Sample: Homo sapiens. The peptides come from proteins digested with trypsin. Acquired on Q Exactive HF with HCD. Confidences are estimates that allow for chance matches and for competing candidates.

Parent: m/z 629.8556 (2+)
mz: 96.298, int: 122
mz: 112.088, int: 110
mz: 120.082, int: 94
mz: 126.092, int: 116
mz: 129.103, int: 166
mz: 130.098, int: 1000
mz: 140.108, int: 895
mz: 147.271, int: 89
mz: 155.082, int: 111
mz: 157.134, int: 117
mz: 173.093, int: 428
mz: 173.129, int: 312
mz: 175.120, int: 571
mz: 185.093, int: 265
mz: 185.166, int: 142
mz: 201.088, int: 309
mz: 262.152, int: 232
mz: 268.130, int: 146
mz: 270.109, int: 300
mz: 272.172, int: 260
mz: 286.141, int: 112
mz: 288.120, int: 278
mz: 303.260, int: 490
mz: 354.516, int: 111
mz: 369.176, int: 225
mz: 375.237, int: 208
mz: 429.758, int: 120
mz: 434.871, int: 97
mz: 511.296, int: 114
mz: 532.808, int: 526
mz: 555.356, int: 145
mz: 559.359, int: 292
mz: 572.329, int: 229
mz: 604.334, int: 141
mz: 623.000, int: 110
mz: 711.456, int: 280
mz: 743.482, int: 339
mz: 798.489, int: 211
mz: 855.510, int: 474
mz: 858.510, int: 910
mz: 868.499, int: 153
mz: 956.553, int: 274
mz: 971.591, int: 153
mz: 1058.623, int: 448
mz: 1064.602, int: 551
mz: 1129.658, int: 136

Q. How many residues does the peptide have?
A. 10 residues in total.

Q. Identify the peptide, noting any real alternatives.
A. AESIDK[+56.0262]K[+56.0262]ISR
Probability correct: 0.90

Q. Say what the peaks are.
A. 112.09 R-17 immonium, 173.09 a2, 175.12 y1, 201.09 b2, 262.15 y2, 270.11 b3-18, 288.12 b3, 375.24 y3, 429.76 y6^2+, 559.36 y4, 743.48 y5, 858.51 y6, 971.59 y7, 1058.62 y8

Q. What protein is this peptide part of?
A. Charged multivesicular body protein 5 (CHMP5, Q9NZZ3), residues 28 to 37.

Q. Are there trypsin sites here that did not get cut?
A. There are none.